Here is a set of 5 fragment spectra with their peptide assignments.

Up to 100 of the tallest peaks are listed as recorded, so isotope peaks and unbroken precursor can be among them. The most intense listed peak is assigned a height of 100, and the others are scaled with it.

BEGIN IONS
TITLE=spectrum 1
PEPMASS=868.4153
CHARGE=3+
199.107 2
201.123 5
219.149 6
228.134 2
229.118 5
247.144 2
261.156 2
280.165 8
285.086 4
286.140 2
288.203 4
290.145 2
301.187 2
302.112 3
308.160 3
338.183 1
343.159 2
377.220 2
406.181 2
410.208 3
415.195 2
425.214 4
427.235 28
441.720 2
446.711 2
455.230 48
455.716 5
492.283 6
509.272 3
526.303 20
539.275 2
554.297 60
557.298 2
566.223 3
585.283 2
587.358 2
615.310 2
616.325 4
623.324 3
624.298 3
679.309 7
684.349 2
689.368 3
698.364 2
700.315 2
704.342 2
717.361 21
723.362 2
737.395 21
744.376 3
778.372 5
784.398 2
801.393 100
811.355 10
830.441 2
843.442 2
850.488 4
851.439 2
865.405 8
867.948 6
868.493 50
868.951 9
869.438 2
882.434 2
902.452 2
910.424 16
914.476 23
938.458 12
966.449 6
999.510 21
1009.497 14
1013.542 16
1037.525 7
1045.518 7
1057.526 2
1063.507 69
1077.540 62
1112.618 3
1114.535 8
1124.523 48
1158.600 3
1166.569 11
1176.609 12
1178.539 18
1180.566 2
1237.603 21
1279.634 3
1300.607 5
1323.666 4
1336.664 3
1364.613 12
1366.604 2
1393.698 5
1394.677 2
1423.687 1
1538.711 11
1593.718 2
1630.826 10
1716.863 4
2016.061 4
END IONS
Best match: VTHSPSSDVVDIWDPTSVIM[Oxidation]EDR at M+2 [99%]
Fragment ions: b2 (201.123), int PTS (286.140), y2 (290.145), b3 (338.183), b8(2+) (406.181), int DIW (415.195), b4 (425.214), b9-H2O(2+) (446.711), b9(2+) (455.716), y4 (566.223), int PSSDVV (585.283), y5-CH4SO (615.310), y5 (679.309), y6 (778.372), b8 (811.355), y7 (865.405), a9 (882.434), y8-CH4SO (902.452), b9 (910.424), y8 (966.449), y9-CH4SO (999.510), b10 (1009.497), y9 (1063.507), y10-CH4SO (1114.535), b11 (1124.523), y10 (1178.539), b12 (1237.603), y11-CH4SO (1300.607), y11 (1364.613), b13 (1423.687), b14 (1538.711)

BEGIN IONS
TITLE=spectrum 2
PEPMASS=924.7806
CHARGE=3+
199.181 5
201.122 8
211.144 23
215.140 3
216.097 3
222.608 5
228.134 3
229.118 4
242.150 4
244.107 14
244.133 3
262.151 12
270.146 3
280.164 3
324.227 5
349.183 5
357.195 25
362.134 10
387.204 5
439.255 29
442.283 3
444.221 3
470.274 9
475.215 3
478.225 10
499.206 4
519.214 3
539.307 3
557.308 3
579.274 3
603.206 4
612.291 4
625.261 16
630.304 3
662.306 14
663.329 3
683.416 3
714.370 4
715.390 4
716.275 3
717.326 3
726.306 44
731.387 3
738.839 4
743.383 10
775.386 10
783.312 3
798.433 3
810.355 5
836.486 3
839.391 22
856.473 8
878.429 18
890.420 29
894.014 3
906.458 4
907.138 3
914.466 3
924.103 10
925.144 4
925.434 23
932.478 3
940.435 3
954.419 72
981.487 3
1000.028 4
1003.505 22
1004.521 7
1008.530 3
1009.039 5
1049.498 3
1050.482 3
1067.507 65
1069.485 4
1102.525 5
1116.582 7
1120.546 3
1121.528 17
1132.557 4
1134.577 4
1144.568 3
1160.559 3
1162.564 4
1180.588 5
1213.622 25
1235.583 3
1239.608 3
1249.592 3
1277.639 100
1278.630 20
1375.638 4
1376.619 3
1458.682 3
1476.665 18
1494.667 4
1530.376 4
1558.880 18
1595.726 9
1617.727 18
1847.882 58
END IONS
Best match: WGIISWLYDDGSTPILDITM[Oxidation]ESSR at M+1 [99%]
Fragment ions: int IS (201.122), int PI (211.144), int IT (215.140), int LD (229.118), b2 (244.107), y2 (262.151), int PIL (324.227), y3 (349.183), b3 (357.195), int ISW (387.204), int PILD (439.255), a4 (442.283), b4 (470.274), y4 (478.225), b5-H2O (539.307), b5 (557.308), y5 (625.261), y6-CH4SO (662.306), a6 (715.390), y6 (726.306), b6 (743.383), y7 (839.391), b7 (856.473), y8-CH4SO (890.420), y8 (954.419), y9-CH4SO (1003.505), y9-H2O (1049.498), y9-NH3 (1050.482), y9 (1067.507), y10-CH4SO (1116.582), b9 (1134.577), y10-H2O (1162.564), y10 (1180.588), b10 (1249.592), y11 (1277.639), b12-H2O (1375.638), b13-H2O (1476.665), b13 (1494.667)

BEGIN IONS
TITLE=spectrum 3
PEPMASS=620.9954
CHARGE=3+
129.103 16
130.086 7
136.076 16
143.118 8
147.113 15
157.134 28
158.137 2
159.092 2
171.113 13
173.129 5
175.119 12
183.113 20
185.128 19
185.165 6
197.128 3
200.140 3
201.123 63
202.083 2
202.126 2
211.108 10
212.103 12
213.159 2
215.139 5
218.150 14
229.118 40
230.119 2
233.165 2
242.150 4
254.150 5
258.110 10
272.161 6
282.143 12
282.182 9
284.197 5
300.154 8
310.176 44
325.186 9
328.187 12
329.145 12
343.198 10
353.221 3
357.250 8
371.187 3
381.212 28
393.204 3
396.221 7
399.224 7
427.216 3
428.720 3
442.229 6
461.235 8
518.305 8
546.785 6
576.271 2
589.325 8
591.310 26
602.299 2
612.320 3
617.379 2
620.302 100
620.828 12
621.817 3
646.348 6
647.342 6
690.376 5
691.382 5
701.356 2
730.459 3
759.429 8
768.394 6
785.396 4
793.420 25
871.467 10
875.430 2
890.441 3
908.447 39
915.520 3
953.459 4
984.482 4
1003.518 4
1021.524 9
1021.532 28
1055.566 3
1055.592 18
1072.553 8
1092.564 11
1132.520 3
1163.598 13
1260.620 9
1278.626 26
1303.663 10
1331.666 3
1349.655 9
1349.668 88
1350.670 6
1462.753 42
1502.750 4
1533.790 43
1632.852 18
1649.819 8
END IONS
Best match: EVVAIAS[Formyl]AALDGFKNEAK [90%]
Fragment ions: y1-H2O (129.103), y1-NH3 (130.086), int VA-CO (143.118), y1 (147.113), int AI-CO (157.134), int AI-CO+i (158.137), int VA (171.113), int AI (185.128), y2-H2O (200.140), a2 (201.123), a2+i (202.126), b2-H2O (211.108), y2 (218.150), b2 (229.118), b2+i (230.119), int AS[Formyl]A (258.110), int IAS[Formyl]-H2O (282.143), int VAI (284.197), int IAS[Formyl] (300.154), b3-H2O (310.176), b3 (328.187), int AS[Formyl]AA (329.145), b4-H2O (381.212), b4 (399.224), y4 (461.235), y10(2+) (546.785), y5 (589.325), y7 (793.420), y8-H2O (890.441), y8 (908.447), y9-H2O (1003.518), y9 (1021.532), y10 (1092.564), y11 (1163.598), y12-H2O (1260.620), y12 (1278.626), y13-H2O (1331.666), y13 (1349.668), y13+i (1350.670), y14 (1462.753), y15 (1533.790), y16 (1632.852)

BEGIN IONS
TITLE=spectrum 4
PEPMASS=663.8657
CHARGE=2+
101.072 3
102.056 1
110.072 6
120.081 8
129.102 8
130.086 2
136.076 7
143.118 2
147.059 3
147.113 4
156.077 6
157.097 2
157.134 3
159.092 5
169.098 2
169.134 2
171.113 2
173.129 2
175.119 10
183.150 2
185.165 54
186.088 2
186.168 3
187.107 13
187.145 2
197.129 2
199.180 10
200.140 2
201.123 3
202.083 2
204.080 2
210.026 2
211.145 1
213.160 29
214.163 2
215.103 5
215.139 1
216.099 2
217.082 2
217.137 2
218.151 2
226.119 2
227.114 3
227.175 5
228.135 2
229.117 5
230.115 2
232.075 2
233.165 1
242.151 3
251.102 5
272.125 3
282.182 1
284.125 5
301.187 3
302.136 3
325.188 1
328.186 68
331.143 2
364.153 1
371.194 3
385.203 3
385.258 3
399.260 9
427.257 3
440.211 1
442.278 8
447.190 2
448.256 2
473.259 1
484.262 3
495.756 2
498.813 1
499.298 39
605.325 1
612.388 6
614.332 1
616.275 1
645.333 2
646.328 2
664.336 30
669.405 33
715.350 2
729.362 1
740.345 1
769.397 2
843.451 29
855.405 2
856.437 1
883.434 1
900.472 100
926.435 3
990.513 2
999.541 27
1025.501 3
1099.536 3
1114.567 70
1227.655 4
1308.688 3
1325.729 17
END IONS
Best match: VLDVGC[Propionamide]GIGGPLR [90%]
Fragment ions: int VG-CO (129.102), int GI-CO (143.118), int VG (157.097), int GI (171.113), y1 (175.119), int PL-CO (183.150), a2 (185.165), a2+i (186.168), int DV-CO (187.107), int LD-CO (201.123), int GC[Propionamide]-CO (204.080), int PL (211.145), b2 (213.160), b2+i (214.163), int DV (215.103), int GIG (228.135), int LD (229.117), int GC[Propionamide] (232.075), int DVG (272.125), int IGGP (325.188), b3 (328.186), int VGC[Propionamide] (331.143), y3 (385.258), a4 (399.260), b4 (427.257), y4 (442.278), y5 (499.298), y12-H2O(2+) (605.325), y6 (612.388), y12(2+) (614.332), y7 (669.405), b7 (715.350), y8 (843.451), y9 (900.472), y10 (999.541), y11 (1114.567), y12 (1227.655)

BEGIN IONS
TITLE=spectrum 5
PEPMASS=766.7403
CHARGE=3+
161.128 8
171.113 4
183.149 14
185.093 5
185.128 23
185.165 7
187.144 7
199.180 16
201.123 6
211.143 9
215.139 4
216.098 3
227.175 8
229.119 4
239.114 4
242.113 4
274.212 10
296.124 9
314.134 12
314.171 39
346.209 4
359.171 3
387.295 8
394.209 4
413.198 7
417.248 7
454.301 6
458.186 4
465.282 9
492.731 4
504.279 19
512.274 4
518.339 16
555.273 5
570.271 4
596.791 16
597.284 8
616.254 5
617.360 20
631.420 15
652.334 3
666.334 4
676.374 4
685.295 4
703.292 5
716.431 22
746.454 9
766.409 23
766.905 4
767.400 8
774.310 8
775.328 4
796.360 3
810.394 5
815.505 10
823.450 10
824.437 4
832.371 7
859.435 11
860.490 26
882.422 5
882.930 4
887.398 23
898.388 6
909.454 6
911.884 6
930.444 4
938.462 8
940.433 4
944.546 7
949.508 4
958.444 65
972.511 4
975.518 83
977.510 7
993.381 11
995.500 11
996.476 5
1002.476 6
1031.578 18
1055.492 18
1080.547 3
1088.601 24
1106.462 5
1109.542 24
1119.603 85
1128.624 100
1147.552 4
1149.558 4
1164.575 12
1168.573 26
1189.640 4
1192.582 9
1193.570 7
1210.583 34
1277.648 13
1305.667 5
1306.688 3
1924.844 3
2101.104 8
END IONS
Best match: YEHWSALAPLPSEVVLSAAQK at M+2 [99%]
Fragment ions: int PSE-H2O (296.124), int PSE (314.134), y3 (346.209), y4 (417.248), y5 (504.279), int PSEVV (512.274), b4 (616.254), y6 (617.360), b5 (703.292), y7 (716.431), b6 (774.310), y8 (815.505), b7 (887.398), a8 (930.444), b8-H2O (940.433), y9 (944.546), b8 (958.444), y10 (1031.578), b9 (1055.492), y11 (1128.624), b10 (1168.573)

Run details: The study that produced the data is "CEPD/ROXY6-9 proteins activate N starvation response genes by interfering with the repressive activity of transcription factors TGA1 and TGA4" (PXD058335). The sample material stems from Arabidopsis thaliana. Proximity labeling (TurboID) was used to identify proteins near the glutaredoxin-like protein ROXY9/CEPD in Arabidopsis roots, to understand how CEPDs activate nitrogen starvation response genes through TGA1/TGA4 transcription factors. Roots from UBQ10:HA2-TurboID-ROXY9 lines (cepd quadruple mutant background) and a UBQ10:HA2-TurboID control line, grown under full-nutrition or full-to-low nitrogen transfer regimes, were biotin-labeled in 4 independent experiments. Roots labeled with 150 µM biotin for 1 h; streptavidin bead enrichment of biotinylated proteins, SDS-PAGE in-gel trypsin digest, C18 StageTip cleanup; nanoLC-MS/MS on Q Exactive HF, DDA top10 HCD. Peptides were generated by digestion with trypsin. Instrument used: Q Exactive HF. Processing: isotope clusters collapsed and converted to charge 1; other peaks left as measured.